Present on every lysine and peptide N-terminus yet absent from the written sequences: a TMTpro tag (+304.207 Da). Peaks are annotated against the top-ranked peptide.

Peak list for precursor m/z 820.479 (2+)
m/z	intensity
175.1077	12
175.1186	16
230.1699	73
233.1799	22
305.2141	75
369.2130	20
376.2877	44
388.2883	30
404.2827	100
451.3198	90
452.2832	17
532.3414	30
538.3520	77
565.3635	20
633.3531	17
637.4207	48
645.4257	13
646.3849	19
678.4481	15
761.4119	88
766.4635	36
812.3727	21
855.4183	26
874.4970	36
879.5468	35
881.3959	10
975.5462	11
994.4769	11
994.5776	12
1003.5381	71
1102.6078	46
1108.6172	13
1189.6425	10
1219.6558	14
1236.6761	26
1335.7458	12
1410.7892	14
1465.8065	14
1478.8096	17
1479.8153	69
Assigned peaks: 305.2141 = intact tag, 376.2877 = a1, 404.2827 = b1, 451.3198 = y1, 532.3414 = b2, 538.3520 = y2, 637.4207 = y3, 646.3849 = b3, 761.4119 = b4, 766.4635 = y4, 874.4970 = b5, 879.5468 = y5, 975.5462 = a6, 994.5776 = y6, 1003.5381 = b6, 1102.6078 = b7, 1108.6172 = y7, 1189.6425 = b8, 1219.6558 = y8-NH3, 1236.6761 = y8
Candidates, best first:
  VQNDLEVSK [high]
Elemental formula: C59[13C]14H124N14[15N]4O23
Share of listed intensity explained: 66%
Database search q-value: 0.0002
Source protein: P2Y purinoceptor 14 (P2ry14, Q9ESG6)
Position in protein: 316-324
Taxon: Mus musculus
Residues whose order the peaks leave open: none

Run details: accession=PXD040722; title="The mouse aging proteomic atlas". This one is from Mus musculus. Sample details: strain: C57BL/6J; genotype: wild type; mixed in run: ages 6, 15, 24 and 30 months. Digestion enzyme: trypsin. Measured on Orbitrap Fusion Lumos.